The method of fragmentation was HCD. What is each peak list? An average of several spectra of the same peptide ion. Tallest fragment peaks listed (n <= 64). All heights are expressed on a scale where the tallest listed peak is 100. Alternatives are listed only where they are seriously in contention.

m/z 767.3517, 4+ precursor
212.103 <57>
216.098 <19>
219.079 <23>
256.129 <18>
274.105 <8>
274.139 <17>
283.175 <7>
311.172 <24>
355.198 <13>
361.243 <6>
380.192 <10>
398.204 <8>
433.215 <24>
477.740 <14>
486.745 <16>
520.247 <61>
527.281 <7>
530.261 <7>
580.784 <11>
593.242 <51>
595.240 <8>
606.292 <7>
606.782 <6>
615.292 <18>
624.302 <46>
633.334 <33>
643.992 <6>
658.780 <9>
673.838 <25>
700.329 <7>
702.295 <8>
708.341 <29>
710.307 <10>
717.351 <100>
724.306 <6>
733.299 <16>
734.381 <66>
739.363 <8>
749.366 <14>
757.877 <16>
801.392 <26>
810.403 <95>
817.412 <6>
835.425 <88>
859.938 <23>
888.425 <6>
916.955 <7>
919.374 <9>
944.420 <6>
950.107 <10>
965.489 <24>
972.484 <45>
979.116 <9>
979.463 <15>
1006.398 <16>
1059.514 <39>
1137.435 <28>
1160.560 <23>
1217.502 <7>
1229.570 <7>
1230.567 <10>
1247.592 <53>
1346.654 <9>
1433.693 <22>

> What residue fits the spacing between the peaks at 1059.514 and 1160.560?
Delta = 101.046; match: threonine (T) (residue mass 101.048).

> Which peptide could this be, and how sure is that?
EESRMSGEC(+57.02)APNVSVSVSTSHTTISGGGSR - very strong, 99%

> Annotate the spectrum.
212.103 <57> int(PN)
216.098 <19> ?
219.079 <23> int(MS)
256.129 <18> int(SVS-H2O)
274.105 <8> int(SGE)
274.139 <17> int(SVS)
283.175 <7> ?
311.172 <24> int(PNV)
355.198 <13> ?
361.243 <6> ?
380.192 <10> ?
398.204 <8> int(PNVS)
433.215 <24> y5
477.740 <14> y10-H2O^2
486.745 <16> y10^2
520.247 <61> y6
527.281 <7> ?
530.261 <7> y11^2
580.784 <11> y12^2
593.242 <51> ?
595.240 <8> ?
606.292 <7> ?
606.782 <6> ?
615.292 <18> y13-H2O^2
624.302 <46> y13^2
633.334 <33> y7
643.992 <6> y20^3
658.780 <9> ?
673.838 <25> y14^2
700.329 <7> ?
702.295 <8> b6-H2O
708.341 <29> y15-H2O^2
710.307 <10> ?
717.351 <100> y15^2
724.306 <6> b13^2
733.299 <16> ?
734.381 <66> y8
739.363 <8> ?
749.366 <14> ?
757.877 <16> y16-H2O^2
801.392 <26> y17-H2O^2
810.403 <95> y17^2
817.412 <6> y9-H2O
835.425 <88> y9
859.938 <23> y18^2
888.425 <6> ?
916.955 <7> y19^2
919.374 <9> ?
944.420 <6> ?
950.107 <10> ?
965.489 <24> y20^2
972.484 <45> y10
979.116 <9> ?
979.463 <15> ?
1006.398 <16> ?
1059.514 <39> y11
1137.435 <28> b10
1160.560 <23> y12
1217.502 <7> ?
1229.570 <7> y13-H2O
1230.567 <10> y13-NH3
1247.592 <53> y13
1346.654 <9> y14
1433.693 <22> y15